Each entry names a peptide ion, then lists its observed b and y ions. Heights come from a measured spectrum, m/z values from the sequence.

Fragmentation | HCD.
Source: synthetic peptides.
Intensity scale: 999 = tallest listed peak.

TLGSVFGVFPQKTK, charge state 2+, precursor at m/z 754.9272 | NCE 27
1051.594 (999) <y9>,
647.861 (709) <y12²⁺>,
904.525 (689) <y8>,
601.367 (649) <y5>,
748.435 (539) <y6>,
1294.715 (370) <y12>,
215.139 (310) <b2>,
359.193 (180) <b4>,
1150.662 (170) <y10>,
248.160 (130) <y2>,
272.160 (130) <b3>,
847.504 (130) <y7>,
458.261 (120) <b5>,
526.300 (120) <y9²⁺>,
619.351 (120) <y11²⁺>,
376.255 (90) <y3>,
704.403 (90) <y13²⁺>,
575.835 (70) <y10²⁺>,
761.419 (60) <b8>,
1237.694 (60) <y11>,
147.113 (50) <y1>,
605.329 (50) <b6>,
908.488 (40) <b9>,
662.351 (30) <b7>,
1362.742 (30) <b13>,
504.314 (20) <y4>,
1133.599 (20) <b11>,
1261.694 (10) <b12>

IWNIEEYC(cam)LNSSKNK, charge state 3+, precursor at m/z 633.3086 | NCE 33
300.171 (999) <b2>,
1371.621 (829) <y11>,
799.878 (719) <y13²⁺>,
677.358 (699) <y6>,
950.472 (669) <y8>,
1113.536 (639) <y9>,
414.214 (569) <b3>,
790.442 (569) <y7>,
1242.578 (569) <y10>,
563.315 (529) <y5>,
686.314 (519) <y11²⁺>,
261.156 (509) <y2>,
892.917 (390) <y14²⁺>,
147.113 (370) <y1>,
742.856 (350) <y12²⁺>,
557.271 (240) <y9²⁺>,
476.283 (230) <y4>,
621.793 (220) <y10²⁺>,
389.251 (210) <y3>,
475.740 (150) <y8²⁺>,
785.383 (120) <b6>,
1484.705 (110) <y12>,
527.298 (80) <b4>,
876.406 (70) <b14²⁺>

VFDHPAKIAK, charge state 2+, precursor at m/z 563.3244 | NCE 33
627.419 (999) <y6>,
147.113 (410) <y1>,
218.150 (320) <y2>,
513.790 (270) <y9²⁺>,
382.742 (250) <y7²⁺>,
499.230 (250) <b4>,
879.505 (250) <y8>,
764.478 (170) <y7>,
795.415 (150) <b7>,
979.536 (150) <b9>,
440.256 (140) <y8²⁺>,
331.234 (100) <y3>,
908.499 (90) <b8>,
247.144 (80) <b2>,
459.329 (80) <y4>,
362.171 (60) <b3>,
530.366 (60) <y5>,
667.320 (60) <b6>,
1026.573 (60) <y9>,
490.272 (30) <b9²⁺>,
454.753 (20) <b8²⁺>

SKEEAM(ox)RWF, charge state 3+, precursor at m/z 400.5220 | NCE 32
166.086 (999) <y1>,
508.267 (839) <y3>,
216.134 (579) <b2>,
655.302 (380) <y4>,
474.219 (280) <b4>,
345.177 (240) <b3>,
545.257 (150) <b5>,
726.339 (100) <y5>,
352.166 (90) <y2>,
424.700 (80) <b7²⁺>,
556.763 (70) <y8²⁺>,
237.613 (40) <b4²⁺>,
855.382 (40) <y6>,
984.424 (40) <y7>,
363.673 (30) <y5²⁺>